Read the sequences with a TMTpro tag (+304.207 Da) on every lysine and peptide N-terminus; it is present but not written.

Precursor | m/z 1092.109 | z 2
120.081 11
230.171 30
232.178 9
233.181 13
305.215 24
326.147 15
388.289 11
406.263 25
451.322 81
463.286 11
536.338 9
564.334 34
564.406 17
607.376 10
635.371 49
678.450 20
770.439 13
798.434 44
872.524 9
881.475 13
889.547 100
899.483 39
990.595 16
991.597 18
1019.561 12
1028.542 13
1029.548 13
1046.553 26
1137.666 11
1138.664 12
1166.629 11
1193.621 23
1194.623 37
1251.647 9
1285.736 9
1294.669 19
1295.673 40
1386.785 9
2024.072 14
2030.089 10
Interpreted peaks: 451.322 -> y1; 564.406 -> y2; 678.450 -> y3; 889.547 -> y5; 990.595 -> y6; 1137.666 -> y7; 406.263 -> b1; 463.286 -> b2; 564.334 -> b3; 635.371 -> b4; 798.434 -> b5; 899.483 -> b6; 1046.553 -> b7; 1193.621 -> b8; 1294.669 -> b9; 872.524 -> y5-NH3; 881.475 -> b6-H2O; 1028.542 -> b7-H2O; 536.338 -> a3; 607.376 -> a4; 770.439 -> a5; 326.147 -> int. PNN; 120.081 -> imm. F; 305.215 -> whole tag; 991.597 -> y6 13C; 1029.548 -> b7-H2O 13C; 1138.664 -> y7 13C
Top candidate: TGTAYTFFTPNNIK
Posterior probability: 99%
Also possible: none found
Calculated monoisotopic mass: 2182.1920 Da
Explained intensity: 76%
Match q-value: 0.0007
Protein: Probable ATP-dependent RNA helicase DDX5 (Ddx5, Q61656)
Residues: 438-451
Order not fixed by the main ion series: P10-N11

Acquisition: Organism: Mus musculus. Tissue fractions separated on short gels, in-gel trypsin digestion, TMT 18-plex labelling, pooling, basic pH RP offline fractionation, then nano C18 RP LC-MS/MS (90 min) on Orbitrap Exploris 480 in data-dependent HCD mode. Recorded for this sample: run type: fraction series; material: cerebellum; fraction: 30. Enzyme: trypsin. Acquisition: HCD on Orbitrap Exploris 480.